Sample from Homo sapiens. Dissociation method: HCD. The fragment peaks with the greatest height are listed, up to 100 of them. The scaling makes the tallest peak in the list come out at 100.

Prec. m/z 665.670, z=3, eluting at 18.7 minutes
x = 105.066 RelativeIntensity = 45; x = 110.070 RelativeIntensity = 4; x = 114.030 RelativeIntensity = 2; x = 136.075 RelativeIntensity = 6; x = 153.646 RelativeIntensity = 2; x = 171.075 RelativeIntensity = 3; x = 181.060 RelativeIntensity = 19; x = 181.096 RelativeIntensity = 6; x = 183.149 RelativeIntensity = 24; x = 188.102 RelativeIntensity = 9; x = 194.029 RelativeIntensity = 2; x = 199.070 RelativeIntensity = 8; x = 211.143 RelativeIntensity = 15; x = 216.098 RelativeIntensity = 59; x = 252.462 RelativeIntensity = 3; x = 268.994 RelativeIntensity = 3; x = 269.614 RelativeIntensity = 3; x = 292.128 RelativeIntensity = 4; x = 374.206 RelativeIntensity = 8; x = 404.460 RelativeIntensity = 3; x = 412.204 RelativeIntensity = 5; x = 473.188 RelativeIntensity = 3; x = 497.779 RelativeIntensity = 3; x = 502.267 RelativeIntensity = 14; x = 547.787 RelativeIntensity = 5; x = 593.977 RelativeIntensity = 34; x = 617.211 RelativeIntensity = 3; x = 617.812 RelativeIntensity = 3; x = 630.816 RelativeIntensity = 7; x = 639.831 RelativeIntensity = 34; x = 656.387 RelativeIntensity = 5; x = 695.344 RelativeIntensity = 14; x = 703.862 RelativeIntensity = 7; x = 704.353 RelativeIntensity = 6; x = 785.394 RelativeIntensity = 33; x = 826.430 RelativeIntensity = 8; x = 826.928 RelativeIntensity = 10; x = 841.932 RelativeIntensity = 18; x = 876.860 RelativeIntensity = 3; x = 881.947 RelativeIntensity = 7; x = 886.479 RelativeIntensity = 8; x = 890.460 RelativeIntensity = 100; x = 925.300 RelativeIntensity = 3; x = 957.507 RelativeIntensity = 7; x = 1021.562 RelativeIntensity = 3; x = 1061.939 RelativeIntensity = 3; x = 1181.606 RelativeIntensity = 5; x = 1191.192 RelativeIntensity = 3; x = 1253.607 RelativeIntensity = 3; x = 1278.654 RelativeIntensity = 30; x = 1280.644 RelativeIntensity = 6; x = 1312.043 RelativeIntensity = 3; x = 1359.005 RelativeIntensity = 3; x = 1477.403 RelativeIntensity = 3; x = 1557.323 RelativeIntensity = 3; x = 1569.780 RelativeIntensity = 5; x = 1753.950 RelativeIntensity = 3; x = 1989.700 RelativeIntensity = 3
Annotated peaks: y5 (656.387) | y7 (886.479) | y8 (957.507) | y9++ (547.787) | y10 (1181.606) | y11 (1278.654) | y11++ (639.831) | y12++ (703.862) | y13 (1569.780) | y13++ (785.394) | y14++ (841.932) | y15++ (890.460) | y15+++ (593.977) | b2 (216.098) | y11-H2O++ (630.816) | y12-NH3++ (695.344) | y15-NH3++ (881.947) | b2-NH3 (199.070) | a2 (188.102) | internal-PL-CO (183.149) | internal-PL (211.143) | internal-YQ (292.128) | internal-PLY (374.206) | internal-QPLY (502.267) | immonium H (110.070) | immonium Y (136.075)
ID: SQPLYQPSHATEQRPQK (prob. 99%)
Modifications: none
Elemental formula: C86H135N27O28
Calculated monoisotopic mass: 1993.9970 Da
Intensity explained: 73%
Cleavages seen: 10 of 16
Measured neutral mass: 1993.988 Da
Order taken from the database: S1-Q2, T11-E12, Q13-K17